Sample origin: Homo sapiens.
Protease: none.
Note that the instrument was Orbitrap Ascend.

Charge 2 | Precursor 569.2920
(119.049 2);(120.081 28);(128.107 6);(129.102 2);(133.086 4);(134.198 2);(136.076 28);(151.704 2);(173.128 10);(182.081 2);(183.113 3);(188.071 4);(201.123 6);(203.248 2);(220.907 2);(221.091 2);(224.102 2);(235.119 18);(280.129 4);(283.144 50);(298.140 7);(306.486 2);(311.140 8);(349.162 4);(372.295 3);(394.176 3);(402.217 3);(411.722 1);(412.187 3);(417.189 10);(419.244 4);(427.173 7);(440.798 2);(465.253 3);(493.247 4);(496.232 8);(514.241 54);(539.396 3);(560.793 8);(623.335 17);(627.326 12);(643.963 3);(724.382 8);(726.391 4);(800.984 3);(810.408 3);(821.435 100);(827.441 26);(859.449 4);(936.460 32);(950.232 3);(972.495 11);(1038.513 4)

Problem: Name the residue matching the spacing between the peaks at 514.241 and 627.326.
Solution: The peaks are 113.085 apart, matching leucine or isoleucine (L/I) with residue mass 113.084.

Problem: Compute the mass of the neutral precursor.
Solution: First m/z − 1.00728, then × 2: 1136.569 Da.

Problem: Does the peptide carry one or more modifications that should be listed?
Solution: The answer is no.

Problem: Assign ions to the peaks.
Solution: 280.129 [y2], 417.189 [y3], 514.241 [y4], 627.326 [y5], 726.391 [y6], 827.441 [y7], 311.140 [b2], 412.187 [b3], 972.495 [b8], 496.232 [y4-H2O], 810.408 [y7-NH3], 394.176 [b3-H2O], 493.247 [b4-H2O], 283.144 [a2], 173.128 [internal-TV-CO], 183.113 [internal-TV-H2O], 201.123 [internal-TV], 235.119 [internal-PH], 349.162 [internal-PHN], 120.081 [imm(F)], 136.076 [imm(Y)]

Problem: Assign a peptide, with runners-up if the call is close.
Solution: FYTVIPHNF
Confidence: 99%

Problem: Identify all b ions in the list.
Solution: b2, b3 and b8.

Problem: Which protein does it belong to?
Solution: Protein mono-ADP-ribosyltransferase PARP3 (PARP3, Q9Y6F1), residues 257 to 265.

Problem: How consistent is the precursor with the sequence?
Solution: The m/z should be 569.2900 in theory, so the error is +3.5 ppm.